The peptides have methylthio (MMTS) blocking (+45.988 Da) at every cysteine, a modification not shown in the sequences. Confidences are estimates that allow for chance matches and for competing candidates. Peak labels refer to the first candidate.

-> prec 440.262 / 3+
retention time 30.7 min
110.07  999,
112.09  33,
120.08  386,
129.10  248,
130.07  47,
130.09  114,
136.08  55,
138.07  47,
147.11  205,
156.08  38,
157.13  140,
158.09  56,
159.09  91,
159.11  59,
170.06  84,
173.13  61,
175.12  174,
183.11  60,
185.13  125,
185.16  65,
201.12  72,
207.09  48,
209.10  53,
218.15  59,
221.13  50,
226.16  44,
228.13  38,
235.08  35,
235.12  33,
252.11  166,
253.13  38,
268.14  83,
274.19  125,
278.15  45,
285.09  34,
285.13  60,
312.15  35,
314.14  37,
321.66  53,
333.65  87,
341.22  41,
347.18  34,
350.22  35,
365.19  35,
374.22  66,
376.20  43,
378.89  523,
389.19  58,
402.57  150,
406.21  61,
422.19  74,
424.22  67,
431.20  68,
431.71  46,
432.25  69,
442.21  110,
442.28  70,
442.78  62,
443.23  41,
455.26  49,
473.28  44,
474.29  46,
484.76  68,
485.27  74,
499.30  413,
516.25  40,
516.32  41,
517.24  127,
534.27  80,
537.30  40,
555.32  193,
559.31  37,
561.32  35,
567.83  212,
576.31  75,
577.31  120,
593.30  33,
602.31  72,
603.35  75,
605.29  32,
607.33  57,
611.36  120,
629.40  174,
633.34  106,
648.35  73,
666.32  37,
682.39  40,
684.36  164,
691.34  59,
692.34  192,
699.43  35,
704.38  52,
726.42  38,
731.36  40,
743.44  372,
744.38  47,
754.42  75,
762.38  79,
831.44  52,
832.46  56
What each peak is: 175.12 = y1, 699.43 = y6, 350.22 = y6^2+, 442.28 = y8^2+, 499.30 = y9^2+, 567.83 = y10^2+, 378.89 = y10^3+, 603.35 = y11^2+, 402.57 = y11^3+, 185.13 = b2, 158.09 = y1-NH3, 611.36 = y5-NH3, 682.39 = y6-NH3, 559.31 = y10-NH3^2+, 157.13 = a2, 110.07 = immonium H, 112.09 = immonium R-NH3
Interpretation: LAHNAIASLRPR (prob. 95%)
Modifications: none; Formula: C57H99N21O15; Calculated monoisotopic mass: 1317.7630 Da
Likely co-fragmented peptide: HNLIEVR [z=2] - 252.11 = b2, 274.19 = y2, 365.19 = b3, 516.32 = y4, 607.33 = b5, 629.40 = y5, 743.44 = y6

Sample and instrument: Species of origin: Rattus norvegicus. Proteins were digested with trypsin. Instrument: Orbitrap Exploris 480 (fragmentation by HCD).